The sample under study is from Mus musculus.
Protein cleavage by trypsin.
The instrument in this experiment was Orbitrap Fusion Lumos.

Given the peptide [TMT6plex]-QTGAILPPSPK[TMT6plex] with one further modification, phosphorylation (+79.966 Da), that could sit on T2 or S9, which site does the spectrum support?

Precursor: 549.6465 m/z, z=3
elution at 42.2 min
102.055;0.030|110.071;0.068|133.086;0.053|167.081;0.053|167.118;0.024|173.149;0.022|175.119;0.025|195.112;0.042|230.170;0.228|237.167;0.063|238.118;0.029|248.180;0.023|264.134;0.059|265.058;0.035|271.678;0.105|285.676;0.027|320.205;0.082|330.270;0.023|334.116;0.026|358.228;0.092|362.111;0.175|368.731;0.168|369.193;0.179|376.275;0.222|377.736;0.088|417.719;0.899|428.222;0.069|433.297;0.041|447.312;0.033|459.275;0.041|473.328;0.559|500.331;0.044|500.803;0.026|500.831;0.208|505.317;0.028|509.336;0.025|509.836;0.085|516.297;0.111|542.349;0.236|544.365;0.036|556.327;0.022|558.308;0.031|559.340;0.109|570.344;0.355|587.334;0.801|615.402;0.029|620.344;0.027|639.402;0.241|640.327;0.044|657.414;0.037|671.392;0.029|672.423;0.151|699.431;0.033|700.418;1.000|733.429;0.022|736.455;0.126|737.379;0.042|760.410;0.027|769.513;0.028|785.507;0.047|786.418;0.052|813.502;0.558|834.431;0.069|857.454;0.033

Looking at y(5)++ at 417.719, b(4) at 587.334 and b(5) at 700.418, the match is with S9, not with T2. [TMT6plex]-QTGAILPPS[Phospho]PK[TMT6plex], modified at S9.

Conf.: 99%
Explained peaks: 167.118 [int PP-CO], 195.112 [int PP], 230.170 [intact tag], 237.167 [y(2)++], 265.058 [int PS[Phospho]], 271.678 [y(3)-H3PO4++], 320.205 [y(4)-H3PO4++], 358.228 [b(1)], 362.111 [int PPS[Phospho]], 368.731 [y(5)-H3PO4++], 369.193 [y(4)++], 376.275 [y(1)], 417.719 [y(5)++], 459.275 [b(2)], 473.328 [y(2)], 516.297 [b(3)], 542.349 [y(3)-H3PO4], 559.340 [a(4)], 587.334 [b(4)], 639.402 [y(4)-H3PO4], 640.327 [y(3)], 672.423 [a(5)], 700.418 [b(5)], 736.455 [y(5)-H3PO4], 737.379 [y(4)], 785.507 [a(6)], 813.502 [b(6)], 834.431 [y(5)]